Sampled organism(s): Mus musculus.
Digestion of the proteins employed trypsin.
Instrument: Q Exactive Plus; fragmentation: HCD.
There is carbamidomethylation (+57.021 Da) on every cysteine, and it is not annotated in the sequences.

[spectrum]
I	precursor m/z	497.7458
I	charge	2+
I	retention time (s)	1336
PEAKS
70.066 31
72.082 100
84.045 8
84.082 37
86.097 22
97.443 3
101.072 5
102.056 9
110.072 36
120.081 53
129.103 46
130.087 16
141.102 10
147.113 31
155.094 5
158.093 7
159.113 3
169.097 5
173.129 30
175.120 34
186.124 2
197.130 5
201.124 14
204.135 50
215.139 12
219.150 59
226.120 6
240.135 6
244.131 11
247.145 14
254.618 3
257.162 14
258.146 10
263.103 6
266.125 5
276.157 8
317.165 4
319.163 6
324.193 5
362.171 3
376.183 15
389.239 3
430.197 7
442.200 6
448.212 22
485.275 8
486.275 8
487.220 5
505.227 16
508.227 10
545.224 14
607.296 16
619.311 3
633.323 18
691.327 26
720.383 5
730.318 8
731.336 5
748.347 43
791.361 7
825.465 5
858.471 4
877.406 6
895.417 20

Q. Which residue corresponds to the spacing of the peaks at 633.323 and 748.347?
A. The peaks are 115.024 apart, matching aspartate (D) with residue mass 115.027.

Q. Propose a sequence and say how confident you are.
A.
1) VFDKEGN(+0.98)GK (0.99)

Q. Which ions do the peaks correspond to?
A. 72.08: immonium V; 219.15: a2; 120.08: immonium F; 204.14: y2; 129.10: y1-H2O; 748.35: y7; 84.08: immonium K-NH3; 147.11: y1; 448.21: y8^2; 895.42: y8; 633.32: y6; 130.09: y1-NH3; 505.23: y5; 376.18: y4; 247.15: b2; 244.13: internal DK; 258.15: internal KE; 102.06: immonium E; 84.05: immonium E-H2O; 791.36: b7; 430.20: internal DKEG; 319.16: y3; 877.41: y8-H2O; 240.14: internal KE-H2O; 263.10: internal FD; 487.22: y5-H2O; 317.17: y6^2; 362.17: b3; 619.31: b5; 186.12: y2-H2O